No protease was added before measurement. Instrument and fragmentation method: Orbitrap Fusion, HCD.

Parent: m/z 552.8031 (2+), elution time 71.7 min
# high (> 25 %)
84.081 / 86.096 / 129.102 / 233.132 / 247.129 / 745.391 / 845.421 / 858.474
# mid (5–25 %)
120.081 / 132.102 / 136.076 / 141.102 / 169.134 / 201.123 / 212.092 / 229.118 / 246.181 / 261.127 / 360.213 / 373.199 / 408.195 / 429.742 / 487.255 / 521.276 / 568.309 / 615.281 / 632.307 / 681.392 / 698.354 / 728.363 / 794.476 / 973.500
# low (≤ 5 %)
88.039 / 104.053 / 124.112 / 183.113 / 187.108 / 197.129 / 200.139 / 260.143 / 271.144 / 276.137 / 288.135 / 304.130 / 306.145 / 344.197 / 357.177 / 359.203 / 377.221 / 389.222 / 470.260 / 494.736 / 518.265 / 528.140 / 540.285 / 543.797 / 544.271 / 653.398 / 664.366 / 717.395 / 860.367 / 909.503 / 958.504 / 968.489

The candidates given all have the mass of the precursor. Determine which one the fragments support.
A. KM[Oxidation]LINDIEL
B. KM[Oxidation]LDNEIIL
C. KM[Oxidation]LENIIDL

The answer is KM[Oxidation]LENIIDL, option C. In terms of matched b and y ions, the counts are 5 for A, 5 for B and 13 for C.

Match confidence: confident
Matched peaks:
| m/z | ion |
|---|---|
| 86.096 | imm L/I |
| 745.391 | b6+ |
| 858.474 | b7+ |
| 247.129 | y2+ |
| 84.081 | imm K-NH3 |
| 632.307 | b5+ |
| 487.255 | b8++ |
| 973.500 | b8+ |
| 132.102 | y1+ |
| 229.118 | y2-H2O+ |
| 429.742 | b7++ |
| 681.392 | b6-CH4SO+ |
| 360.213 | y3+ |
| 615.281 | b5-NH3+ |
| 373.199 | b6++ |
| 728.363 | b6-NH3+ |
| 794.476 | b7-CH4SO+ |
| 568.309 | b5-CH4SO+ |
| 518.265 | b4+ |
| 357.177 | int. LEN |
| 717.395 | a6+ |
| 543.797 | p-H2O++ |
| 389.222 | b3+ |
| 909.503 | b8-CH4SO+ |
| 276.137 | b2+ |
| 104.053 | imm M |
| 88.039 | imm D |
| 470.260 | int. LENI |
Probably co-isolated: M[Oxidation]LFGTYMKV (2+, m/z 553.28): y2+ 246.181, b2+ 261.127, y3+ 377.221, b3+ 408.195, y4+ 540.285, y6+ 698.354, y7+ 845.421, b7+ 860.367, y8+ 958.504